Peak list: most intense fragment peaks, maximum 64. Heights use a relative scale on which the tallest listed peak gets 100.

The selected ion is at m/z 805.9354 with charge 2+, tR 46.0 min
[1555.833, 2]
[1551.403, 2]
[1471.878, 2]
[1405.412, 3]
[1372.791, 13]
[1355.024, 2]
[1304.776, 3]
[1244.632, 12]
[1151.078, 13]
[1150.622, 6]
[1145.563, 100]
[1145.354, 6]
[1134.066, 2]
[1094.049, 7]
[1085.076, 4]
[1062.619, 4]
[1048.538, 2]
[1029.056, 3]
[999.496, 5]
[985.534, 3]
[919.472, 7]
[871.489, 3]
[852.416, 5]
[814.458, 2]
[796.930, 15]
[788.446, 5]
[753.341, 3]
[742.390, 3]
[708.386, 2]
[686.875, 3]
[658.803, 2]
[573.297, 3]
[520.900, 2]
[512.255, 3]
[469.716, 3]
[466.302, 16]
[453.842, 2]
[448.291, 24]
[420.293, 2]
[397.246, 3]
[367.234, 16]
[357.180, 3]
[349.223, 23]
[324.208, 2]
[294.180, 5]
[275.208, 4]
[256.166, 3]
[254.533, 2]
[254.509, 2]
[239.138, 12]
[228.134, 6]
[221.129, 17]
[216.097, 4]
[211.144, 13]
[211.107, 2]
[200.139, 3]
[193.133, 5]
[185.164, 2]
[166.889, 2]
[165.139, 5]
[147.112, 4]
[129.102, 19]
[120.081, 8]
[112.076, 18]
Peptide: (+42.01)-PVKVPENPPSMVFK, confident
PTMs: acetylation on the N-terminus | Formula: C75H119N17O20S | Mass error: +1.5 ppm | Intensity explained: 66% | Backbone bonds with an ion: 7 of 13 | Source protein: Transgelin (TAGLN, Q01995)
Marked peaks: 1145.563 = y10, 448.291 = b4-H2O, 349.223 = b3-H2O, 129.102 = y1-H2O, 112.076 = a1, 221.129 = b2-H2O, 466.302 = b4, 367.234 = b3, 796.930 = p-H2O++, 211.144 = a2, 1244.632 = y11, 239.138 = b2, 120.081 = imm F, 919.472 = y8, 294.180 = y2, 147.112 = y1, 686.875 = y12++, 512.255 = int. PPSMV, 573.297 = y10++, 708.386 = y6

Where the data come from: The sample material stems from Homo sapiens. Enzyme used for proteolysis: trypsin. The method of fragmentation was HCD.